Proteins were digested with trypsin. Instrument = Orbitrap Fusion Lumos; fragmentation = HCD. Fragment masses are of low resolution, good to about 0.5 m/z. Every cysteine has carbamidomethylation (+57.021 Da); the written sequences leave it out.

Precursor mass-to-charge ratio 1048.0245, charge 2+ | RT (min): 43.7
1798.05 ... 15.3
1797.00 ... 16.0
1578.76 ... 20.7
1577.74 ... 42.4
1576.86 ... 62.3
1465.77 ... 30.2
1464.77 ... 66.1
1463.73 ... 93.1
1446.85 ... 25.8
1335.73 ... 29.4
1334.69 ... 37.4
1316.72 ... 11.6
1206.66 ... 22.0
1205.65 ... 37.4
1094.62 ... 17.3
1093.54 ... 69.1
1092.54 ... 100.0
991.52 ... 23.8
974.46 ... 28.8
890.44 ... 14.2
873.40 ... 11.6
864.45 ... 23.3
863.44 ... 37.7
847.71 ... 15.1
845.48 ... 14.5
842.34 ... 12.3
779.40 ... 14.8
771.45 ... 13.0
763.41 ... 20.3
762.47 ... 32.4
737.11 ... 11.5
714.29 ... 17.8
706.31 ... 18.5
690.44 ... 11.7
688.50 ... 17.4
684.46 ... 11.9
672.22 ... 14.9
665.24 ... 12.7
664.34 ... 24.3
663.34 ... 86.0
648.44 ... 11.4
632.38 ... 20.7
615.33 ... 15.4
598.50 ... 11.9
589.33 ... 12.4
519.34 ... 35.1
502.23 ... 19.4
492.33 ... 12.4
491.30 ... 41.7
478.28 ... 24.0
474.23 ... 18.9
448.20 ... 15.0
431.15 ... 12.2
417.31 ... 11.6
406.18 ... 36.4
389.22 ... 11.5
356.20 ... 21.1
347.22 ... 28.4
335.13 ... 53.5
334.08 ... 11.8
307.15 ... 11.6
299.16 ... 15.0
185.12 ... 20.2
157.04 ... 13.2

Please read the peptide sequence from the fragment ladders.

Since the precursor at m/z 1048.0245 has charge 2+, its neutral mass is 2094.034 Da.

The y ladder begins at 19.018 (water plus a proton) and is read from the C-terminus:
y(n) 347.22: +328.20 = an unread stretch
y(n) 478.28: +131.06 = M
y(n) 663.34: +185.06 = possibly A + N, or G + K/Q
y(n) 762.47: +99.13 = V
y(n) 863.44: +100.97 = T
y(n) 991.52: +128.08 = K/Q
y(n) 1092.54: +101.02 = T
y(n) 1205.65: +113.11 = L/I
y(n) 1334.69: +129.04 = E
y(n) 1463.73: +129.04 = E
y(n) 1576.86: +113.13 = L/I
y(n) 1797.00: +220.14 = possibly G + Y
Between the last y ion and the whole peptide (MH+): 298.04 = an unread stretch

b-ion ladder, read starting at the N-terminus, from a single proton (1.007):
b2 185.12: +184.11 = possibly A + L/I, or P + S
b3 299.16: +114.04 = N
b4 356.20: +57.04 = G
b5 519.34: +163.14 = Y
b6 632.38: +113.04 = L/I
b8 890.44: +258.06 = perhaps E + E

What the steps support is [184.11]NGYLEELT(K/Q)TV[185.06]M[328.20]; they leave the rest open. L is written for L/I.

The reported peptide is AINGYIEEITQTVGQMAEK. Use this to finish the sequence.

AI weighs 184.121, for the gap of 184.11.
GQ weighs 185.080, for the gap of 185.06.
AEK weighs 328.175, for the gap of 328.20.
Its calculated mass is 2094.030 Da, and the precursor gives 2094.034.

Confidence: 99%
Interpreted peaks: a2 at 157.04; b2 at 185.12; b3 at 299.16; y3 at 347.22; b4 at 356.20; y4 at 478.28; a5 at 491.30; b5-NH3 at 502.23; b5 at 519.34; y5-NH3 at 589.33; b6-NH3 at 615.33; b6 at 632.38; y6 at 663.34; y6 M+1 at 664.34; y7 at 762.47; y7 M+1 at 763.41; y8-H2O at 845.48; y8 at 863.44; y8 M+1 at 864.45; b8-NH3 at 873.40; b8 at 890.44; y9-NH3 at 974.46; y9 at 991.52; y10 at 1092.54; y10 M+1 at 1093.54; y11 at 1205.65; y11 M+1 at 1206.66; y12-H2O or b12-NH3 at 1316.72; y12 at 1334.69; y12 M+1 at 1335.73; y13 at 1463.73; y13 M+1 at 1464.77; y14 at 1576.86; y14 M+1 at 1577.74; y16 at 1797.00; y16 M+1 at 1798.05